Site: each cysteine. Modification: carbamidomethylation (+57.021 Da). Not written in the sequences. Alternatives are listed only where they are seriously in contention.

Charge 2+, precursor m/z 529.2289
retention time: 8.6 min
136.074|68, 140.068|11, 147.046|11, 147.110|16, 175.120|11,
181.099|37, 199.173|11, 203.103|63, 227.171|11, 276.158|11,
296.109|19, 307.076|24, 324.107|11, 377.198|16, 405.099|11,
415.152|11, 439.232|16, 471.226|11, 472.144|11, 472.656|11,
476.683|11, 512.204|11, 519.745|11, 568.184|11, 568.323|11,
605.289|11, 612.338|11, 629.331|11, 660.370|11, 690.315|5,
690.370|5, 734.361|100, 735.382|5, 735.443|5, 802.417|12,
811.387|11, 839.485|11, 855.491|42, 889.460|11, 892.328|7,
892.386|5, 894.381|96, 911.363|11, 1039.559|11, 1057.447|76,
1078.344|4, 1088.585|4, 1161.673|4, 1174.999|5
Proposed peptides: {"YCEDLTEK": "90%"}
Formula: C44H68N10O18S
Precursor mass error: -0.1 ppm
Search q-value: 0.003
Measured neutral mass: 1056.443 Da
Explained peaks:
y1	147.110
y2	276.158
y3	377.198
y6	734.361
y7	894.381
b2	324.107
b4	568.184
b7	911.363
a2	296.109
Imm-Y	136.074

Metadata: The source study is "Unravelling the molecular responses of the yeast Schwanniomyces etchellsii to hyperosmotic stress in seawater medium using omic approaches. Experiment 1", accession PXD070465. Recorded for this sample: organism: Schwanniomyces etchellsii; strain: CECT 11406; material: yeast cells. The protease here was trypsin. Tandem mass spectra were obtained on TripleTOF 6600+.